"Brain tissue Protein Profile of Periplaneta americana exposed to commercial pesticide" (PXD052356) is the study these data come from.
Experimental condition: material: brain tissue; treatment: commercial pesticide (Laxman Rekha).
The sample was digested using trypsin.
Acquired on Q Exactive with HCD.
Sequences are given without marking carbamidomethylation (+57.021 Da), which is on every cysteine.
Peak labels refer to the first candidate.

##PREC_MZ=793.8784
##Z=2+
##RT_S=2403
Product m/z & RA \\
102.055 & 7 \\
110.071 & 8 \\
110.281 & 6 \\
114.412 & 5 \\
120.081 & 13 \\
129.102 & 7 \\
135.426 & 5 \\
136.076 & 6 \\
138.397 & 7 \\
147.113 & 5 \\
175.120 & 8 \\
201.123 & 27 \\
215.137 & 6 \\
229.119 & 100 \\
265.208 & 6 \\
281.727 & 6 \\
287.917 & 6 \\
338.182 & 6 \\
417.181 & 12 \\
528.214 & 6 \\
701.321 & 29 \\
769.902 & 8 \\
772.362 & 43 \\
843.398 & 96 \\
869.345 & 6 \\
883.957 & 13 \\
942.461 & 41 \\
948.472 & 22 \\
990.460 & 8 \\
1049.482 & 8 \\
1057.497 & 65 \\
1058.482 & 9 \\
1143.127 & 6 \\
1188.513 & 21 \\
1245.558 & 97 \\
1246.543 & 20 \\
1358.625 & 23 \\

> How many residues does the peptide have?
Residue count: 14.

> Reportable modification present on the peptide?
Nope.

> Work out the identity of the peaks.
175.120 (y1); 338.182 (y2); 701.321 (y5); 772.362 (y6); 843.398 (y7); 942.461 (y8); 1057.497 (y9); 1188.513 (y10); 1245.558 (y11); 1358.625 (y12); 229.119 (b2); 201.123 (a2); 417.181 (IGMD internal); 102.055 (imm(E)); 120.081 (imm(F)); 136.076 (imm(Y))

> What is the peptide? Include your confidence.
{"VEIGMDVAASEFYR": 0.99}